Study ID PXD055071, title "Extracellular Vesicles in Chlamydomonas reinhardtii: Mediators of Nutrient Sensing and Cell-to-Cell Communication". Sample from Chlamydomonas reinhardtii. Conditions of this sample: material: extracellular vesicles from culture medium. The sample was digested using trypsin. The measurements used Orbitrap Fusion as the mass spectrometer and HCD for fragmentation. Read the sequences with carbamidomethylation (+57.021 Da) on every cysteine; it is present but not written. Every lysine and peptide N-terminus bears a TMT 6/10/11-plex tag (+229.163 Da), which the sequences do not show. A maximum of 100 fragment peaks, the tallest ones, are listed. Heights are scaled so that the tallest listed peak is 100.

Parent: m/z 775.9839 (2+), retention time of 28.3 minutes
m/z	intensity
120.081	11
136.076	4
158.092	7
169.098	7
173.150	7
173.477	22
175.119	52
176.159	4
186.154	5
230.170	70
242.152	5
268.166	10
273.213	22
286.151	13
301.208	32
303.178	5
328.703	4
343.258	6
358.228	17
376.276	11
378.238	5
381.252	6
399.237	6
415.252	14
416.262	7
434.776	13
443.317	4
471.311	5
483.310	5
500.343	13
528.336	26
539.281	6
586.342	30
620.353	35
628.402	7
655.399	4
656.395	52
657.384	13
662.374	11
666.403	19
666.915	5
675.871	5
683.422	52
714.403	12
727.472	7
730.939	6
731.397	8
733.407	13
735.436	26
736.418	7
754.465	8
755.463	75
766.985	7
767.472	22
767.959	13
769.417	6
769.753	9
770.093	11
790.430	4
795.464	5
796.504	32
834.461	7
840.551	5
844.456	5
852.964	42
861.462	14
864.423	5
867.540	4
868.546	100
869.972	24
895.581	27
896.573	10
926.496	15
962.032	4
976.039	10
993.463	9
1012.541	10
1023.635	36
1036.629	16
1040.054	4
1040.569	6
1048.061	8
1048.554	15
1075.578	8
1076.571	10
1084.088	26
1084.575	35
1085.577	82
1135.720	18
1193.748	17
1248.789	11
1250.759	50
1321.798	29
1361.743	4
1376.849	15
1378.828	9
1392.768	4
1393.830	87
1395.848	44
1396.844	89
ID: AGGLQVLPAVIQR (prob. 0.99)
Modifications: only the fixed ones | Monoisotopic mass: 1549.9507 Da | Mass error: +1.6 ppm | Explained intensity: 46% | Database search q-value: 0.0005 | Species: Chlamydomonas reinhardtii | Precursor neutral mass: 1549.953 Da | Order not fixed by the main ion series: P8-A9
Fragment ions: 868.546 b7, 755.463 b6, 230.170 whole tag, 175.119 y1, 683.422 y6, 656.395 b5, 1250.759 y12, 1023.635 y9, 796.504 y7, 301.208 b1, 895.581 y8, 528.336 b4, 767.472 precursor-NH3++, 273.213 a1, 358.228 b2, 1193.748 y11, 1036.629 b9, 1376.849 b12, 415.252 b3, 286.151 y2-NH3, 500.343 a4, 1248.789 b11, 268.166 internal PAV, 727.472 a6, 169.098 internal PA, 766.985 precursor-H2O++, 628.402 a5, 416.262 y3, 158.092 y1-NH3, 399.237 y3-NH3, 381.252 internal VLPA, 242.152 internal LQ, 840.551 a7, 303.178 y2